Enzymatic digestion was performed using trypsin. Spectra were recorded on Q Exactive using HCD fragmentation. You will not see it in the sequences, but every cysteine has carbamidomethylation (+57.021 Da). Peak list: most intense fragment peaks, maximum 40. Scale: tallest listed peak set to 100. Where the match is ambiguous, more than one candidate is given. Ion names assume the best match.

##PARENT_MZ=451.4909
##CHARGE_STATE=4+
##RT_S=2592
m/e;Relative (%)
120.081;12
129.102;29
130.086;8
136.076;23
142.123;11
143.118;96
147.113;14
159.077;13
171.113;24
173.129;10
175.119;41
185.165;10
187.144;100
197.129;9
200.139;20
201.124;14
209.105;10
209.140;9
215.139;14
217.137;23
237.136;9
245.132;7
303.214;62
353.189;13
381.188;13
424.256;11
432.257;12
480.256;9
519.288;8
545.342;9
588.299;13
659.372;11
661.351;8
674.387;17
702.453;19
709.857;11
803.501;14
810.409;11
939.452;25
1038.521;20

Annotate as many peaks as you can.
[(175.119, "y(1) +R"), (303.214, "y(2) +K"), (519.288, "y(4) +TD"), (810.409, "y(6) +YQ"), (939.452, "y(7) +E"), (1038.521, "y(8) +V"), (588.299, "y(9)^2 +H"), (709.857, "y(12)^2 +ATA"), (171.113, "b(2) +GI"), (143.118, "a(2)"), (187.144, "internal-IT-28"), (197.129, "internal-IT-18"), (209.105, "internal-AH"), (209.140, "internal-HV-28"), (215.139, "internal-IT"), (237.136, "internal-HV"), (381.188, "internal-ATAH"), (136.076, "immonium Y")]

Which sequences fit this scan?
GITIATAHVEYQTDKR
Match confidence: almost certain